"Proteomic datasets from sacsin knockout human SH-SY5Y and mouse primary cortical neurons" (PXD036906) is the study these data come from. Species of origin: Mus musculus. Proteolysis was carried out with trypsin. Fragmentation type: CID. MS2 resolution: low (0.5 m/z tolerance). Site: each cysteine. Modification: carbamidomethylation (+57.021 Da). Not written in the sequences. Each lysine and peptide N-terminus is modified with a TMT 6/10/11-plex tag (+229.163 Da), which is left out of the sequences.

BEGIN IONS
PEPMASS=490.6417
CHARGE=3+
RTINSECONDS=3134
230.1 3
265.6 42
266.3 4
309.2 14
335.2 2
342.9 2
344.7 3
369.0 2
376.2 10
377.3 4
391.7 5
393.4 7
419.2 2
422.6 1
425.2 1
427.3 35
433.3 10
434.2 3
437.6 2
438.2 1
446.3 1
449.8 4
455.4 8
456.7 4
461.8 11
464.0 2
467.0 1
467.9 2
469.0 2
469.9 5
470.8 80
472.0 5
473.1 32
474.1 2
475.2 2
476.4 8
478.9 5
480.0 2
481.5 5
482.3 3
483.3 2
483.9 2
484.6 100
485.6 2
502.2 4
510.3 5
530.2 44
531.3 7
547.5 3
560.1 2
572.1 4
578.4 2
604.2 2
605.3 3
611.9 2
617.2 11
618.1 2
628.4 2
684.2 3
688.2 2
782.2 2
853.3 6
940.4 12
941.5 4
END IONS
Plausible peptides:
1) ASLAPLASPGK	confident
Modifications: only the fixed ones | Theoretical neutral mass: 1468.9019 Da | Error: +0.9 ppm | Matched intensity: 78% | Bond coverage: 7 of 10 | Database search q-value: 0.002 | Protein's organism: Mus musculus | Observed mass: 1468.903 Da | Residues whose order the peaks leave open: A1-A4
Annotated peaks: 265.6 y3(2+) | 309.2 y4(2+) | 335.2 b5(2+) | 344.7 y5(2+) | 376.2 y1 | 391.7 b6(2+) | 427.3 b7(2+) | 433.3 y2 | 434.2 y2 isotope | 449.8 y7(2+) | 461.8 b8-H2O(2+) | 470.8 b8(2+) | 473.1 a3 | 484.6 prec-H2O(3+) | 530.2 y3 | 531.3 y3 isotope | 572.1 b4 | 617.2 y4 | 618.1 y4 isotope | 853.3 b7 | 940.4 b8 | 941.5 b8 isotope